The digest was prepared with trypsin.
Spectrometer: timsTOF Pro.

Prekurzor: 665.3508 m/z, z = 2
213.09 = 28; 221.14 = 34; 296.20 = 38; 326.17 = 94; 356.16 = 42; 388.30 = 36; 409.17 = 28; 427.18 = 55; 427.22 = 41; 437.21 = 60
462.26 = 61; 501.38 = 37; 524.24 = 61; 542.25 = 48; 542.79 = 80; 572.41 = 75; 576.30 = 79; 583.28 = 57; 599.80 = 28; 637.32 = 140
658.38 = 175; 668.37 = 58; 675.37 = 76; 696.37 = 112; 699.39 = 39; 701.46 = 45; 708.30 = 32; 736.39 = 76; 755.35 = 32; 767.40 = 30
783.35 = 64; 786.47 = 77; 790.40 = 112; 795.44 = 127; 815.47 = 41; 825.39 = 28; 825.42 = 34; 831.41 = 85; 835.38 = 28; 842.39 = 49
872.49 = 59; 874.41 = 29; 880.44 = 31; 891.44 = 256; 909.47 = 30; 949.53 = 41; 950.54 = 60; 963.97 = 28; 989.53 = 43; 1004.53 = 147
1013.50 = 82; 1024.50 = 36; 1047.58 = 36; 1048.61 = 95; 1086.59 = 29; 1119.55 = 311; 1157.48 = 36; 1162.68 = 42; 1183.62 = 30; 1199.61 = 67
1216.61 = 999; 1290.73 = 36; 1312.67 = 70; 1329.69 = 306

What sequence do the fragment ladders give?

Given a precursor m/z of 665.3508 and a charge of 2+, the neutral mass equals 1328.687 Da.

From the C-terminus, the y series, with water plus one proton (19.018) as its origin:
y ion 462.26: +443.24 = residues left unassigned
y ion 576.30: +114.04 = N
y ion 675.37: +99.07 = V
y ion 790.40: +115.03 = D
y ion 891.44: +101.04 = T
y ion 1004.53: +113.09 = L/I
y ion 1119.55: +115.02 = D
y ion 1216.61: +97.06 = P
From the final y ion to the full peptide (MH+): 113.08 = L/I

Sequence with mass gaps: LPDLTDVN[gap 443.24]. L stands for leucine or isoleucine, which have the same mass.

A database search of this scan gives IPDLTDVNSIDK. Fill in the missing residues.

- SIDK: calculated 443.238, observed 443.24
Peptide mass: 1328.682 Da (calculated).

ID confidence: 99%
Fragment ions:
int. PD 213.09
b(3) 326.17
int. PDLT 427.22
y(4) 462.26
int. PDLTD 542.25
y(5) 576.30
y(11)-H2O(2+) 599.80
b(6)-H2O 637.32
y(6) 675.37
b(7)-H2O 736.39
y(7) 790.40
y(8) 891.44
y(9) 1004.53
y(10) 1119.55
y(11) 1216.61
precursor 1329.69